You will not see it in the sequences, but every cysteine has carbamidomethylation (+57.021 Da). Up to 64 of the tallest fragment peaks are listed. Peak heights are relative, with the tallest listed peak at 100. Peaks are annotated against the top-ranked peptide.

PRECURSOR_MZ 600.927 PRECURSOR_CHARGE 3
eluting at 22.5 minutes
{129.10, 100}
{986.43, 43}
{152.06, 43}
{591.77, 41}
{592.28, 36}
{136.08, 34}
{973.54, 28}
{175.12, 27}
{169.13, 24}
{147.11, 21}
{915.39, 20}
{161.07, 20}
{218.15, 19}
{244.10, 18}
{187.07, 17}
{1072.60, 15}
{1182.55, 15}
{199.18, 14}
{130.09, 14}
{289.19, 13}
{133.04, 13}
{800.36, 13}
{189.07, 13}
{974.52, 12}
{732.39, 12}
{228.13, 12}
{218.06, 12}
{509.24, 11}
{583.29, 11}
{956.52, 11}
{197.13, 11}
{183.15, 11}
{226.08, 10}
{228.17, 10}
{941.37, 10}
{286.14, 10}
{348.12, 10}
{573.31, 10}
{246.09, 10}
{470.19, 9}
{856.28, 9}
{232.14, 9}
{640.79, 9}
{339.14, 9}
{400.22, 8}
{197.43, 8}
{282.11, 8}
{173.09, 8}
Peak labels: y1 = 175.12, y2 = 232.14, y7 = 800.36, y8 = 915.39, y9 = 986.43, y11 = 1182.55, y11 2+ = 591.77, b2 = 189.07, b3 = 246.09, y12-NH3 2+ = 640.79, a2 = 161.07, VAD internal = 286.14
Top candidate: GMGEEDPVADNSTHEGR (very strong, 99%)
Modified residues: none
Molecular formula: C70H109N23O31S
Monoisotopic mass: 1799.7381 Da
Explained intensity: 27%
Precursor neutral mass: 1799.759 Da
Termini: one end was not made by the enzyme

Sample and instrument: The sample: organism: Turritopsis sp; material: early stolon; treatment: mechanical injury. Proteins were cut into peptides with trypsin. Acquisition details: instrument LTQ Orbitrap, fragmentation HCD.